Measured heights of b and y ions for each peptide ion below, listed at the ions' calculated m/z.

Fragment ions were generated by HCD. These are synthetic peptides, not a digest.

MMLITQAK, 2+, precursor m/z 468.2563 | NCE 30
147.113	4	y1
218.150	10	y2
263.088	40	b2
346.208	9	y3
376.172	10	b3
402.736	1	y7++
447.256	45	y4
560.340	44	y5
673.424	100	y6
804.465	35	y7

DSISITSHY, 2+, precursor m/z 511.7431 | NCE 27
182.081	8	y1
203.066	14	b2
316.150	6	b3
319.140	13	y2
403.182	7	b4
406.172	9	y3
410.714	6	y7++
507.220	30	y4
620.304	26	y5
707.336	100	y6
820.420	15	y7

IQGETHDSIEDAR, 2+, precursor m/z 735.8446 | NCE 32
175.119	7	y1
242.150	24	b2
246.156	100	y2
299.171	9	b3
361.183	8	y3
428.214	4	b4
471.717	11	y8++
490.226	7	y4
522.241	12	y9++
529.262	1	b5
586.763	1	y10++
603.310	6	y5
615.273	34	y11++
666.321	4	b6
679.303	12	y12++
690.342	29	y6
781.348	8	b7
805.369	34	y7
868.380	4	b8
942.428	30	y8
981.464	3	b9
1043.475	27	y9
1110.506	2	b10
1172.518	5	y10
1225.533	16	b11
1229.539	55	y11
1357.598	2	y12

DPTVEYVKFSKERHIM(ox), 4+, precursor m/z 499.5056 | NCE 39
166.053	100	y1
213.087	39	b2
279.137	27	y2
314.135	14	b3
415.221	8	y6++
416.196	14	y3
430.904	7	y10+++
458.737	25	y7++
475.242	7	b12+++
485.259	12	y11+++
528.273	16	y12+++
532.271	60	y8++
561.296	11	y13+++
572.297	17	y4
596.319	82	y9++
645.853	42	y10++
701.340	19	y5
727.385	45	y11++
791.906	59	y12++
829.435	12	y6
841.440	7	y13++
916.467	34	y7
1063.535	27	y8
1191.630	8	y9

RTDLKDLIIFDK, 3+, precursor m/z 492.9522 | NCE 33
147.113	17	y1
258.156	1	b2
262.140	24	y2
307.685	1	b5++
365.198	33	b6++
373.183	100	b3
409.208	34	y3
421.740	25	b7++
478.282	8	b8++
486.267	29	b4
496.295	7	y8++
522.292	33	y4
534.824	2	b9++
552.837	9	y9++
614.362	13	b5
635.376	18	y5
665.872	2	b11++
729.389	14	b6
748.460	9	y6
842.473	5	b7
863.487	21	y7
955.557	3	b8
991.582	2	y8

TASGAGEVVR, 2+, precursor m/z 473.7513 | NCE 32
173.092	30	b2
175.119	22	y1
260.124	3	b3
274.187	3	y2
280.164	5	y5++
373.256	9	y3
502.298	3	y4
559.320	37	y5
630.357	16	y6
687.378	32	y7
774.410	100	y8
845.448	8	y9